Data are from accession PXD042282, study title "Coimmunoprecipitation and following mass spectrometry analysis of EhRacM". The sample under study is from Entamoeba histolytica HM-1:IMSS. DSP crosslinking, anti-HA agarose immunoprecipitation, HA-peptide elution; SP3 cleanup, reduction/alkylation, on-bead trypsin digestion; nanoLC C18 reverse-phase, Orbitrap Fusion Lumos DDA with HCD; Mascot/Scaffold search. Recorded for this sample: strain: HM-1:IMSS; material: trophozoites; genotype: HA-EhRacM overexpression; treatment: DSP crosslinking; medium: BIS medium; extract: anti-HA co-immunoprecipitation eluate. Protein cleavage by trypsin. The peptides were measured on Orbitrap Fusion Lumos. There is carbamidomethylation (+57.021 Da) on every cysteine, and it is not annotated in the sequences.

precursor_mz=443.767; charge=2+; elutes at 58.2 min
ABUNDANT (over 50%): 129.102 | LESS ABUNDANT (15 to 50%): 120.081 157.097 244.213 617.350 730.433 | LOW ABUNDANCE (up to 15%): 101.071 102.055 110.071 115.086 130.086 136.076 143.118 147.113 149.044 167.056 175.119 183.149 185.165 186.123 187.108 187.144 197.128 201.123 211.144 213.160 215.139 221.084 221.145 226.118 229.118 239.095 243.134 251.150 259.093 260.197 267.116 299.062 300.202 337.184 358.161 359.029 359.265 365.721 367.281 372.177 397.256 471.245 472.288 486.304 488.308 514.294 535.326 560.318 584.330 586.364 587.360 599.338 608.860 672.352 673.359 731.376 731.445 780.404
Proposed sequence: GVLEEVIK (moderate, 80%); else GVIEEVIK (very weak, 15%)
Fragment matches under the best match:
102.055 imm E
129.102 a2
130.086 y1-NH3
147.113 y1
157.097 b2
185.165 internal VL-CO
201.123 internal EV-CO
213.160 internal VL
215.139 internal LE-CO
229.118 internal EV
243.134 internal LE
259.093 internal EE
260.197 y2
358.161 internal EEV
359.265 y3
365.721 y6^2
372.177 internal LEE
471.245 internal VLEE
488.308 y4
599.338 y5-H2O
617.350 y5
730.433 y6